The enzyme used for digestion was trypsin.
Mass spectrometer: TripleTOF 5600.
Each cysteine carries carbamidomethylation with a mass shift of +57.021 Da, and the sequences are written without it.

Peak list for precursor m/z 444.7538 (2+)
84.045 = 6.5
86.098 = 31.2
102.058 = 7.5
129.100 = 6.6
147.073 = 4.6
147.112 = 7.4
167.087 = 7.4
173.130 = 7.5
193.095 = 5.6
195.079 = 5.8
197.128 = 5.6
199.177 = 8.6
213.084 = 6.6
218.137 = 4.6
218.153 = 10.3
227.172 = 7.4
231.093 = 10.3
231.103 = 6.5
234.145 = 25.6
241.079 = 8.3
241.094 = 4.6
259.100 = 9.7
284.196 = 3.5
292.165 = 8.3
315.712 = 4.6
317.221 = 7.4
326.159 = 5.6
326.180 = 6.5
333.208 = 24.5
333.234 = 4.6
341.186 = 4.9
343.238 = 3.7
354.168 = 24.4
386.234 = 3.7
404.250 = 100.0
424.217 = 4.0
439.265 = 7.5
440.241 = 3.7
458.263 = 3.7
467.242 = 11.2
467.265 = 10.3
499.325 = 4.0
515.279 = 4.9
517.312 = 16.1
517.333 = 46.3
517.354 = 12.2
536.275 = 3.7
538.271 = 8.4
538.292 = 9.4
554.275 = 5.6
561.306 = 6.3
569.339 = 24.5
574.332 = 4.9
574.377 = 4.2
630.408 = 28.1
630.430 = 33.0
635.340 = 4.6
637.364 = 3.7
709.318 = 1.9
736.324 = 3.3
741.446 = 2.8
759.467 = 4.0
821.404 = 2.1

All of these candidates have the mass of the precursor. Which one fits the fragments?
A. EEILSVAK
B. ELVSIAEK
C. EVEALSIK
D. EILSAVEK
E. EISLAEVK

Chosen: A (EEILSVAK). Matches (b and y ions) = 8 for A, 2 for B, 2 for C, 2 for D and 2 for E.

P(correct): 0.99
What each peak is: 84.05 = imm. E-H2O | 86.10 = imm. L/I | 129.10 = y(1)-H2O | 147.11 = y(1) | 218.15 = y(2) | 231.09 = a(2) | 241.08 = b(2)-H2O | 315.71 = y(6) 2+ | 317.22 = y(3) | 354.17 = b(3)-H2O | 386.23 = y(4)-H2O | 404.25 = y(4) | 467.24 = b(4)-H2O | 499.33 = y(5)-H2O | 517.33 = y(5) | 554.28 = b(5)-H2O | 630.41 = y(6) | 741.45 = y(7)-H2O | 759.47 = y(7)